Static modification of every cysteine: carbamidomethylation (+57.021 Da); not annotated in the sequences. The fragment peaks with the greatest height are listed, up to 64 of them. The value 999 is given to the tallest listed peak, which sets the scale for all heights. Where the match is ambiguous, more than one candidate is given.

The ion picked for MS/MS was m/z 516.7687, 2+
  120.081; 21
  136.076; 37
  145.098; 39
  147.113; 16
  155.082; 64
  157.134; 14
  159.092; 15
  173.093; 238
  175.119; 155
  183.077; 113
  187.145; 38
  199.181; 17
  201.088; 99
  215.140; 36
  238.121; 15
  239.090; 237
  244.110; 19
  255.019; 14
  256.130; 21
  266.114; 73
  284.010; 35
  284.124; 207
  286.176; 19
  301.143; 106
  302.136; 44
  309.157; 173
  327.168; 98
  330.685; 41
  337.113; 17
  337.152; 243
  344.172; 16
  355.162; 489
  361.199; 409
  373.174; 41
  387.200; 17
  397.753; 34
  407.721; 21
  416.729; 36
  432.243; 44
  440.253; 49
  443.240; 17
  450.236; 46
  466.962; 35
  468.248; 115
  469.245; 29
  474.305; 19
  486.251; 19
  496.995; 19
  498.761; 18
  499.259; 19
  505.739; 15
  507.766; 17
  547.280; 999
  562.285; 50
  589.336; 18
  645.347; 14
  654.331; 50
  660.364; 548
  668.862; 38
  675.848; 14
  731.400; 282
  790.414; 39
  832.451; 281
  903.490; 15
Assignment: EATALWWR (almost certain)
Precursor error: +3.9 ppm | Taxon: Homo sapiens | Residues the ladder does not order: none
Ion assignments:
159.092 → immonium W
173.093 → a2
175.119 → y1
183.077 → b2-H2O
201.088 → b2
284.124 → b3-H2O
286.176 → TAL internal
302.136 → b3
330.685 → y4 2+
344.172 → y2-NH3
355.162 → b4-H2O
361.199 → y2
373.174 → b4
407.721 → y6-H2O 2+
416.729 → y6 2+
443.240 → y7-H2O 2+
468.248 → b5-H2O
486.251 → LWW internal
507.766 → prec-H2O 2+
547.280 → y3
654.331 → b6-H2O
660.364 → y4
731.400 → y5
832.451 → y6
903.490 → y7

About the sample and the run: The sample was prepared from Homo sapiens. Dissociation method: HCD.